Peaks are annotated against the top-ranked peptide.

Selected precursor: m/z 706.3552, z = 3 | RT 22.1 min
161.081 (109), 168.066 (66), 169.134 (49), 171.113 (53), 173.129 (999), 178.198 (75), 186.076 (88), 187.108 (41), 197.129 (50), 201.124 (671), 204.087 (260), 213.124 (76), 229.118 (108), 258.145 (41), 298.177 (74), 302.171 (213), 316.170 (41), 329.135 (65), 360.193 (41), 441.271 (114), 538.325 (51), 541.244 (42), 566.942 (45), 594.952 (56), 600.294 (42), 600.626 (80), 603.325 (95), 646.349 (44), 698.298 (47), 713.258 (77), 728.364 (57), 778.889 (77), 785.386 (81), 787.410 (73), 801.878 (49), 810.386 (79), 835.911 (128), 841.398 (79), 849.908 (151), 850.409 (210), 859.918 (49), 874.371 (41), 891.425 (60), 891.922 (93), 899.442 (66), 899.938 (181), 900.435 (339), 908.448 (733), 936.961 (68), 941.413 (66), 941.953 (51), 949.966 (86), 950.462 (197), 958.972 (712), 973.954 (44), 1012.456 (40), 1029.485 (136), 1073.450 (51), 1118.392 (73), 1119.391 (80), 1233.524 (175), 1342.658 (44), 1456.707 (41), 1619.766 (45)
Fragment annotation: 1029.485 (y9), 1342.658 (y12 +GQK), 1456.707 (y13 +N), 1619.766 (y14 +Y), 810.386 (y14^2+), 859.918 (y15^2+ +V), 908.448 (y16^2+ +P), 958.972 (y17^2+ +T), 201.124 (b2 +TV), 302.171 (b3 +T), 229.118 (y2-18), 1012.456 (y9-17), 801.878 (y14-17^2+), 899.442 (y16-18^2+), 899.938 (y16-17^2+), 949.966 (y17-18^2+), 950.462 (y17-17^2+), 173.129 (a2), 169.134 (int PV-28), 197.129 (int PV), 298.177 (int VTP), 360.193 (int PVY), 900.435 (y16-17^2+ iso1)
Putative peptide: TVTPVYNGQKPKAENENEV 90%
Modified residues: none
Formula: C91H145N25O33
Calculated monoisotopic mass: 2116.0437 Da
Mass error: +0.1 ppm
Explained intensity: 61%
Bonds covered: 7 of 18
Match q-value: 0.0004
Taxon: Physcomitrium patens

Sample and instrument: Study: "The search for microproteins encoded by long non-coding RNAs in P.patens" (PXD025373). The sample was prepared from Physcomitrium patens. The sample: material: gametophore; extract: endogenous peptides. Digestion: none; peptides measured without protease treatment. Fragmentation was carried out by HCD, with Q Exactive HF as the instrument.